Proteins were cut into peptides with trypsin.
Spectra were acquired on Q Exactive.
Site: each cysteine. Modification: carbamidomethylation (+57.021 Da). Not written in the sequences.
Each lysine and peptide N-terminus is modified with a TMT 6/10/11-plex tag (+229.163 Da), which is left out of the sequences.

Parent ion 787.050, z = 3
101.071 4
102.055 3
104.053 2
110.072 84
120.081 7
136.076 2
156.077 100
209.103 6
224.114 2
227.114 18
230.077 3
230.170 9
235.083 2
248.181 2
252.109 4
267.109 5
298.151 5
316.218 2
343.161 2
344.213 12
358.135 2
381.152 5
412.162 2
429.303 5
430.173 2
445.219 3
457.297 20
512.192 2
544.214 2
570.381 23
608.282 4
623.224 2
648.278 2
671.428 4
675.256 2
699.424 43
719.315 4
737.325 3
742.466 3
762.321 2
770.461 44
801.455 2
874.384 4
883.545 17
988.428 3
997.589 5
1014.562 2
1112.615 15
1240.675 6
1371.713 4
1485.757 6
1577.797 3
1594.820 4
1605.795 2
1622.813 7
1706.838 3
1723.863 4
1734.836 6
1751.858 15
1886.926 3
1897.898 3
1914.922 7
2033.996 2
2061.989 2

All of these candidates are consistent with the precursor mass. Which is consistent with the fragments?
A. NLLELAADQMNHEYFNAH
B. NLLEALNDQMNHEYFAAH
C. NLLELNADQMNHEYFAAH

B fits best. The counts of b and y ions that match are 7 for A, 23 for B and 21 for C.

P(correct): 99%
Matched peaks:
101.07  imm(Q)
102.06  imm(E)
104.05  imm(M)
110.07  imm(H)
120.08  imm(F)
136.08  imm(Y)
156.08  y1
209.10  y2-H2O
224.11  internal NH-CO
227.11  y2
230.08  internal ND
230.17  whole tag
252.11  internal NH
267.11  internal HE
298.15  y3
316.22  a1
343.16  internal LND
344.21  b1
358.14  internal NDQ
381.15  internal NHE
412.16  internal HEY-H2O
429.30  a2
430.17  internal HEY
445.22  y4
457.30  b2
512.19  internal MNHE
544.21  internal NHEY
570.38  b3
608.28  y5
671.43  a4
699.42  b4
719.32  y6-H2O
737.33  y6
742.47  a5
770.46  b5
874.38  y7
883.55  b6
988.43  y8
997.59  b7
1112.62  b8
1240.68  b9
1371.71  b10
1485.76  b11
1594.82  a12
1605.80  b12-NH3
1622.81  b12
1723.86  a13
1734.84  b13-NH3
1751.86  b13
1886.93  a14
1897.90  b14-NH3
1914.92  b14
2034.00  a15
2061.99  b15